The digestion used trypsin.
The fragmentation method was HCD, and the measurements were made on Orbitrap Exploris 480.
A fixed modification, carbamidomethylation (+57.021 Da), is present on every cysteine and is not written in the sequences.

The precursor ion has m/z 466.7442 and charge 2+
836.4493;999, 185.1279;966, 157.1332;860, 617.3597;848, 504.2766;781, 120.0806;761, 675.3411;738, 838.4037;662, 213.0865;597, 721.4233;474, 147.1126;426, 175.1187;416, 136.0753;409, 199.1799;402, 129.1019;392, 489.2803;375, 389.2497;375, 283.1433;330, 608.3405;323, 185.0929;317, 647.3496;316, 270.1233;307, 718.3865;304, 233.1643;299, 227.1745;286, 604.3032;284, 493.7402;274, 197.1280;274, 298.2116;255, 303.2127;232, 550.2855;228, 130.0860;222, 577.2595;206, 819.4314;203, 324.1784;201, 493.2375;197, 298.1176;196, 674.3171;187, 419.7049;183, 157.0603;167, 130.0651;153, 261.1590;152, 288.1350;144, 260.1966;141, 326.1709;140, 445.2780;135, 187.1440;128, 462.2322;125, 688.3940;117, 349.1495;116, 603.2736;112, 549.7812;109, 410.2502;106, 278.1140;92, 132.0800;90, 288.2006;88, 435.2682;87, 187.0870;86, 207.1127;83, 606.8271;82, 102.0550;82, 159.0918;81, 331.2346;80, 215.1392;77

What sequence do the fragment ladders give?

The precursor sits at m/z 466.7442 with charge 2+, so the neutral mass is 931.474 Da.

The y series goes from the C-terminus, and its starting value is water plus a proton (19.018):
y1 175.1187: +156.1009 = R
y2 288.2006: +113.0819 = L/I
y3 389.2497: +101.0491 = T
y4 504.2766: +115.0269 = D
y5 617.3597: +113.0831 = L/I
What remains between the final y ion and the whole peptide (MH+)? 315.12 = a gap (could be E + W, in either order)

Sequence with mass gaps: [315.12 Da]LDTLR. L stands for leucine or isoleucine, which have the same mass.

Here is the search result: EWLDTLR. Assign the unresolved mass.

315.12 Da is EW, whose residues add up to 315.122.
The whole peptide comes to 931.476 Da, against 931.474 measured.

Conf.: 98%
Fragment annotation:
y5: 617.3597
y4: 504.2766
y1: 175.1187
y3: 389.2497
b2-H2O: 298.1176
a2: 288.1350
y2: 288.2006
a1: 102.0550
immonium W: 159.0918
Probable co-eluting peptide: IALLFYADGEKR (3+, m/z 465.93): b2 185.1279, b3 298.2116, y2 303.2127, y4 489.2803, y5 604.3032, y6 675.3411, b6 721.4233, y7 838.4037